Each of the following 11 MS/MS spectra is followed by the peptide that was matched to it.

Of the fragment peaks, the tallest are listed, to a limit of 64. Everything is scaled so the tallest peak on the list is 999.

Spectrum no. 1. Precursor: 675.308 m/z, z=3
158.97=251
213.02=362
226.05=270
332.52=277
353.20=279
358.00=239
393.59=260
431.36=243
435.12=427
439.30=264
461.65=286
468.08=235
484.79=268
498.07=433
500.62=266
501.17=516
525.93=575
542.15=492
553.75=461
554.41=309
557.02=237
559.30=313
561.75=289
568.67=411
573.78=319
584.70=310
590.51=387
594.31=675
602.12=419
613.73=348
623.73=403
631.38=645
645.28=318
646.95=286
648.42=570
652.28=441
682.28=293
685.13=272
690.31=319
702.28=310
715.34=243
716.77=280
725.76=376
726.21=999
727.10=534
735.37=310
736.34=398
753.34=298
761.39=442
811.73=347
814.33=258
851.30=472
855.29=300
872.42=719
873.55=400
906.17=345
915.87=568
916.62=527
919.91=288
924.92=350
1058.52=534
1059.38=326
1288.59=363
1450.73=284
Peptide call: ASENTAYTQWHQTSSNAK
Probability correct: 90%
Elemental formula: C85H126N26O32
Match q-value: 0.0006
Species: Trichodesmium erythraeum
Peak annotations:
- y12++, 726.21
- y8+, 872.42
- y9+, 1058.52
- y13++, 761.39
- y8+ 13C, 873.55
- y14++, 811.73
- y9+ 13C, 1059.38
- b11++, 645.28
- y7+, 735.37
- y12+, 1450.73
- y12-H2O++, 716.77

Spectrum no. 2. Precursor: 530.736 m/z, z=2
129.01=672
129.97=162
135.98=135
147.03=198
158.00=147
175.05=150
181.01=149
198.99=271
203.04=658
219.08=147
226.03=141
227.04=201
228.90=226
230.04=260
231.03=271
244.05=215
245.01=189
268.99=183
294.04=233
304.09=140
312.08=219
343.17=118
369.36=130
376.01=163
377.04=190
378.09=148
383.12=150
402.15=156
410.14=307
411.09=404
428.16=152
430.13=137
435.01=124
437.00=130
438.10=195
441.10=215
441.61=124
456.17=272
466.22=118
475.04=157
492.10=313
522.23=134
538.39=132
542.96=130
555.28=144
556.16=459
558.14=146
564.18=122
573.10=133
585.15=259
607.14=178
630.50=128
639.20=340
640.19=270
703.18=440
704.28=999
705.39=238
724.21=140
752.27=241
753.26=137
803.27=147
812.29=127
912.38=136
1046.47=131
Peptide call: EDIFDFM(ox)K
Probability correct: 90%
Elemental formula: C48H69N9O16S
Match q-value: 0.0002
Species: Trichodesmium erythraeum
Peak annotations:
- y1-H2O+, 129.01
- y4+, 556.16
- y5+, 703.18
- y2+, 294.04
- y3+, 441.10
- b2-H2O+, 227.04
- y1+, 147.03
- b2+, 245.01
- y7++, 466.22

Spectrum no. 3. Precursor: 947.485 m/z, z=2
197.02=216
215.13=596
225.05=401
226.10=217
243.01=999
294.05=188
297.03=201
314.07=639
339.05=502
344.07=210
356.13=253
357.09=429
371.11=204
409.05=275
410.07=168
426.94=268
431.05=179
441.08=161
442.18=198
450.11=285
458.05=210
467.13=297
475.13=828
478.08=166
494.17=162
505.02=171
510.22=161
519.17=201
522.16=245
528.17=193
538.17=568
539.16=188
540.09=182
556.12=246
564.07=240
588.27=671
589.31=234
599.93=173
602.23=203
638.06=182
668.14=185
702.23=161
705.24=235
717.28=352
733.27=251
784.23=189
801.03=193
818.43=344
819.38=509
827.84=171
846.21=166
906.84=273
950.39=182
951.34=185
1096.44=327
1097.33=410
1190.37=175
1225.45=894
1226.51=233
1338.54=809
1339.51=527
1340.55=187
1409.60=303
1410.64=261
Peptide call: ELNQALEFMTELSQLK
Probability correct: 99%
Elemental formula: C83H136N20O28S
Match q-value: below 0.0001
Species: Trichodesmium erythraeum
Peak annotations:
- b2+, 243.01
- y10+, 1225.45
- y4+, 475.13
- y11+, 1338.54
- y5+, 588.27
- a2+, 215.13
- b5-H2O+, 538.17
- y11+ 13C, 1339.51
- b3-H2O+, 339.05
- b3+, 357.09
- b2-H2O+, 225.05
- y6+, 717.28
- y7+, 818.43
- y9+, 1096.44
- y12+, 1409.60
- b4-H2O+, 467.13
- y12+ 13C, 1410.64
- b5+, 556.12
- y12++, 705.24
- y5+ 13C, 589.31
- y10+ 13C, 1226.51
- y4-NH3+, 458.05
- y3-NH3+, 371.11
- a5+, 528.17

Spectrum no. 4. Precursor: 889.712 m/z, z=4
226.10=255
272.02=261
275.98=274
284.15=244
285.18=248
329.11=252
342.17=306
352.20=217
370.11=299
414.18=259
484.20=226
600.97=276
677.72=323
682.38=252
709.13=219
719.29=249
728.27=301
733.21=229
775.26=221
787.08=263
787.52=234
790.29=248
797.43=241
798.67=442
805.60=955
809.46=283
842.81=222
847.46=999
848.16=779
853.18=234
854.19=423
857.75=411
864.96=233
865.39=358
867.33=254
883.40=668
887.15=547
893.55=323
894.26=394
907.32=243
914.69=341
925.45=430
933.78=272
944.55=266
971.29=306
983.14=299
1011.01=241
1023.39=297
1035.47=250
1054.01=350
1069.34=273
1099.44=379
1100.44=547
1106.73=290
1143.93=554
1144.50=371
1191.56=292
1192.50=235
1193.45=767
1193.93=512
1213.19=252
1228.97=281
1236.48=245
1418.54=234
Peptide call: VAIAGAGLAGM(ox)ATAVELADAGHQVEIFESRPFVGGK
Probability correct: 90%
Elemental formula: C157H251N43O49S
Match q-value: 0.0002
Species: Trichodesmium erythraeum
Peak annotations:
- y8+, 847.46
- y22++, 1193.45
- y21++, 1143.93
- b13+, 1100.44
- y16++, 894.26
- b33+++, 1099.44
- y15++, 865.39
- y4-H2O+, 342.17
- y23++, 1228.97
- y19+++, 682.38
- y11+, 1236.48
- b3+, 284.15
- y24+++, 853.18
- y13++, 733.21

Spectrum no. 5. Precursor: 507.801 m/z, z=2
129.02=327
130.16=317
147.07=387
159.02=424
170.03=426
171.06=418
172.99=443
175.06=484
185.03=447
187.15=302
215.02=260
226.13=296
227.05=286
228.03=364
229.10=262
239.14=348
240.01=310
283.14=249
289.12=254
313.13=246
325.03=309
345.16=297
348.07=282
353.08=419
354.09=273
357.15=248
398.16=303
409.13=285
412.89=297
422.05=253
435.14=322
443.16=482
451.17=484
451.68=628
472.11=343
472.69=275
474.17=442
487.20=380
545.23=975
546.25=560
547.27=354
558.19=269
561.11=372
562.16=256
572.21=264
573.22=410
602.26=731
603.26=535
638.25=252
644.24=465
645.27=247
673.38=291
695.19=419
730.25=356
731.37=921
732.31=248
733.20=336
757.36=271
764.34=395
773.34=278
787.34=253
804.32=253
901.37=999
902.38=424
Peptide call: IGLEDALRK
Probability correct: 99%
Elemental formula: C44H79N13O14
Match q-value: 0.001
Species: Trichodesmium erythraeum
Peak annotations:
- y8+, 901.37
- y6+, 731.37
- y5+, 602.26
- y8++, 451.17
- y8+ 13C, 902.38
- y1+, 147.07
- y4+, 487.20
- y1-H2O+, 129.02
- y6+ 13C, 732.31

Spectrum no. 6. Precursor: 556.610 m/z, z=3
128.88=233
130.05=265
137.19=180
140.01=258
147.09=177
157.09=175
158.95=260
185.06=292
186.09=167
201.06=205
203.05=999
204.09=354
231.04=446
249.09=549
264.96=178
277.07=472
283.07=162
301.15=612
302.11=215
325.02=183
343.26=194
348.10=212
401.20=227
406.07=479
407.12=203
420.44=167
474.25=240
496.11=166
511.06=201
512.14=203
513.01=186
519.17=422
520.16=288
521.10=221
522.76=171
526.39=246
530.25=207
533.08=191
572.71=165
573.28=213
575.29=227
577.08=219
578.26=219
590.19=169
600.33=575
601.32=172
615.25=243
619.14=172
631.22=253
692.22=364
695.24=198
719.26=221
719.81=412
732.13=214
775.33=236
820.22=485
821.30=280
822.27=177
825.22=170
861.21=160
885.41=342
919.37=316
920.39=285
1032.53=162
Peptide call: TEFEELVKDFEPGK
Probability correct: 99%
Elemental formula: C76H114N16O26
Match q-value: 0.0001
Species: Trichodesmium erythraeum
Peak annotations:
- a2+, 203.05
- y3+, 301.15
- y7+, 820.22
- b2+, 231.04
- y12++, 719.81
- y6+, 692.22
- y2+, 204.09
- y8+, 919.37
- y7+ 13C, 821.30
- y1-NH3+, 130.05
- y5+, 577.08
- y1+, 147.09
- y3-H2O+, 283.07
- y9+, 1032.53

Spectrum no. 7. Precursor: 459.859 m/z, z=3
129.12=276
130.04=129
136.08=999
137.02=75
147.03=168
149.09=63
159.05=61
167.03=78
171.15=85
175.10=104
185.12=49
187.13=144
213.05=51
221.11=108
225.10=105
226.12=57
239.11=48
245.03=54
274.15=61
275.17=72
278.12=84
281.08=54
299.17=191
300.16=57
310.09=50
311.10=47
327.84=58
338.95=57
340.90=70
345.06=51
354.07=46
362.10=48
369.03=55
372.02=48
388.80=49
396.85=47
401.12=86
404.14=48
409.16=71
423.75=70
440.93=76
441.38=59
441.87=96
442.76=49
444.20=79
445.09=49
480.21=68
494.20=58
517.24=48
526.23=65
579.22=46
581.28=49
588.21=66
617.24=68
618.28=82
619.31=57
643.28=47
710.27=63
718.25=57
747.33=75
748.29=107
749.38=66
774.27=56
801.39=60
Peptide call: YYGEM(ox)THAMMK
Probability correct: 99%
Elemental formula: C59H88N14O18S3
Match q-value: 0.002
Species: Trichodesmium erythraeum
Peak annotations:
- Y immonium, 136.08
- y1-H2O+, 129.12
- a2+, 299.17
- y1+, 147.03
- y2+, 278.12
- y3+, 409.16
- y4+, 480.21
- y5+, 617.24
- y9++, 526.23
- y6+, 718.25

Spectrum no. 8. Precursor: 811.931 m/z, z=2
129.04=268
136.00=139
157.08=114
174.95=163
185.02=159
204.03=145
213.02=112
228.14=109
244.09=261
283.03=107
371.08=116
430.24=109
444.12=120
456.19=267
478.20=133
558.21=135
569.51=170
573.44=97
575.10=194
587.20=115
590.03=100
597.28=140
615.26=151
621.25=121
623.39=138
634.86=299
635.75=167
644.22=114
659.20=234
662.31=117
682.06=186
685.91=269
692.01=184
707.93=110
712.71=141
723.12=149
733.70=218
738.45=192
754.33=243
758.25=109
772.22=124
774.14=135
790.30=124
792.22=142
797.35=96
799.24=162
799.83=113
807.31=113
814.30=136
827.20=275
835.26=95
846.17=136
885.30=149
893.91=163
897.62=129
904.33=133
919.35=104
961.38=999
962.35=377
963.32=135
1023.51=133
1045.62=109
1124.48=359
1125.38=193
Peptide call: AIADKYPNLFSEVR
Probability correct: 90%
Elemental formula: C74H115N19O22
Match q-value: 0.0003
Species: Trichodesmium erythraeum
Peak annotations:
- y8+, 961.38
- y8+ 13C, 962.35
- y9+, 1124.48
- y9+ 13C, 1125.38
- y1+, 174.95
- b2+, 185.02
- Y immonium, 136.00
- b6+, 662.31
- b4+, 371.08
- b6-H2O+, 644.22
- a2+ or y1-H2O+, 157.08
- a3+, 228.14

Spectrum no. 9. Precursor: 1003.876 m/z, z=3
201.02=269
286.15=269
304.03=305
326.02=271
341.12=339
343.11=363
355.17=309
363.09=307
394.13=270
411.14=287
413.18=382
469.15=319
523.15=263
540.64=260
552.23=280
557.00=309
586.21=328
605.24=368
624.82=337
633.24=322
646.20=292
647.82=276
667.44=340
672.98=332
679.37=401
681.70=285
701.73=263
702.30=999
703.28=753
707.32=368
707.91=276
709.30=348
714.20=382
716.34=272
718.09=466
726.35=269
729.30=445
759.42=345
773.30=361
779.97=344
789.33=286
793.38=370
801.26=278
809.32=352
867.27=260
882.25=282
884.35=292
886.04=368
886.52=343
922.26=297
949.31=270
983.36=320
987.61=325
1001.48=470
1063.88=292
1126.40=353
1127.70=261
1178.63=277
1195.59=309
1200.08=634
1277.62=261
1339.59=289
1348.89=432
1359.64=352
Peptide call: SAPAPVTLM(ox)VTGPLTTVATALDIAPEIESK
Probability correct: 90%
Elemental formula: C133H225N31O45S
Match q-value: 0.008
Species: Trichodesmium erythraeum
Peak annotations:
- y6+, 702.30
- y9+, 1001.48
- y13++, 679.37
- y5+, 605.24
- y7+, 773.30
- y8+ or y17++, 886.52
- y3+, 363.09
- b9+, 884.35
- y21++, 1063.88
- y13-H2O+, 1339.59
- b6+, 523.15

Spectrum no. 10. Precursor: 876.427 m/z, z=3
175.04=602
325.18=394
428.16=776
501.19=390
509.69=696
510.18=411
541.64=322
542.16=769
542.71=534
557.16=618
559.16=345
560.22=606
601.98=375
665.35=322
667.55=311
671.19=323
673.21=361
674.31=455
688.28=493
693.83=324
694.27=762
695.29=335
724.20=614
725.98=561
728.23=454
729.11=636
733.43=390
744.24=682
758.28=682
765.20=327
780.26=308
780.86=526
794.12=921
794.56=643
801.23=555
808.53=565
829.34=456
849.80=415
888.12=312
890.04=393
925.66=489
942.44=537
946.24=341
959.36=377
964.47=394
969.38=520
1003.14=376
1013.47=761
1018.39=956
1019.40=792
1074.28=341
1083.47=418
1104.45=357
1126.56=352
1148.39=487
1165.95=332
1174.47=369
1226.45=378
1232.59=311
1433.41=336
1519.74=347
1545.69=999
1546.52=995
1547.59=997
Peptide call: LGVSVMRPEGQEFDPNLHEAVM(ox)R
Probability correct: 90%
Elemental formula: C112H179N33O36S2
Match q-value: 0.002
Species: Trichodesmium erythraeum
Peak annotations:
- b14+, 1545.69
- b14+ 13C, 1546.52
- y6+, 758.28
- y1+, 175.04
- y13++, 801.23
- b9+, 969.38
- y11++, 673.21
- b20++, 1104.45

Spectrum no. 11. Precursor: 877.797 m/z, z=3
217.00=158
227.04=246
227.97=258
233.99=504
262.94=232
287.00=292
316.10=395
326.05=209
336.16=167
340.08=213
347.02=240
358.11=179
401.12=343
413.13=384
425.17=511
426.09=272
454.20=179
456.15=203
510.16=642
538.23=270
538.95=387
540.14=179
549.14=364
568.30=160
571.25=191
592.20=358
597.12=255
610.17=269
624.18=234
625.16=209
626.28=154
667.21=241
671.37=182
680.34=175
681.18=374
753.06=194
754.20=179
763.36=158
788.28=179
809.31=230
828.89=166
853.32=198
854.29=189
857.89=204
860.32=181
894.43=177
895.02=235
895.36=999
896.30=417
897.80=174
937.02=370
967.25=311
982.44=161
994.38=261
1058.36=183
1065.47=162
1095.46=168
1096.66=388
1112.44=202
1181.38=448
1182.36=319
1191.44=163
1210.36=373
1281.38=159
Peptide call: LSDLPVEVIENLEDAVSQAVYLSK
Probability correct: 99%
Elemental formula: C117H191N27O41
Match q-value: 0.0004
Species: Trichodesmium erythraeum
Peak annotations:
- y8+, 895.36
- y4+, 510.16
- y2+, 233.99
- y8+ 13C, 896.30
- b3+, 316.10
- y5-NH3+, 592.20
- a4+, 401.12
- y9+, 994.38
- y3+, 347.02
- b8+, 853.32
- y6+, 680.34
- b10+, 1095.46
- y10+, 1065.47
- y2-NH3+, 217.00

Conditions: Taxon: Trichodesmium erythraeum IMS101. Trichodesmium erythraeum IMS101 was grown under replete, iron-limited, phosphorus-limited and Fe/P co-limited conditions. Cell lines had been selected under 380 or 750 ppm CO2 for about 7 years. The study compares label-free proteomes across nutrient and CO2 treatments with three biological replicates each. Experimental condition: strain: IMS101. Proteolysis: trypsin. Data acquired on Orbitrap Fusion. Expect fragment mass errors of up to 0.5 m/z.